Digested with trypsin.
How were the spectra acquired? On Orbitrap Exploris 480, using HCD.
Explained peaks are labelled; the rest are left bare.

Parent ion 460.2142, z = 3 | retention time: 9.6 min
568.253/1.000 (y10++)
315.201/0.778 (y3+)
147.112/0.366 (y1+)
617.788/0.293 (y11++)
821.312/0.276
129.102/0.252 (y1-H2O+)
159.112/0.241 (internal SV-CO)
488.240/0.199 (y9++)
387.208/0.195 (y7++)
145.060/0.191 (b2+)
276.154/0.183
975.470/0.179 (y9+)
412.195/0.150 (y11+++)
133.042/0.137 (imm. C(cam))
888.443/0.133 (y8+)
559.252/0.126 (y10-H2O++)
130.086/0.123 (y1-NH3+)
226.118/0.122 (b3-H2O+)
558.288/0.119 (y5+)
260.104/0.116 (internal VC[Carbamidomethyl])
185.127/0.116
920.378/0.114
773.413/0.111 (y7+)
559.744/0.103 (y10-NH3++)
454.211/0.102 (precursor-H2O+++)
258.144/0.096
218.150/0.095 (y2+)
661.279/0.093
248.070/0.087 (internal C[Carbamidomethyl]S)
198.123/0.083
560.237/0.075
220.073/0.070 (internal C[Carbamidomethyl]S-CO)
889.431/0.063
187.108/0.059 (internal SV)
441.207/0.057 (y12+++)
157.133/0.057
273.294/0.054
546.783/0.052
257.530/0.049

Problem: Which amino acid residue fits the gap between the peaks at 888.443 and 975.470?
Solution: The gap comes to 87.027. The residue that fits is serine (S), residue mass 87.032.

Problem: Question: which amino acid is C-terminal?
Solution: That is lysine (K).

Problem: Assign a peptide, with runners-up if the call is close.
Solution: GSVC[Carbamidomethyl]SDSKQDPAK - almost certain, 99%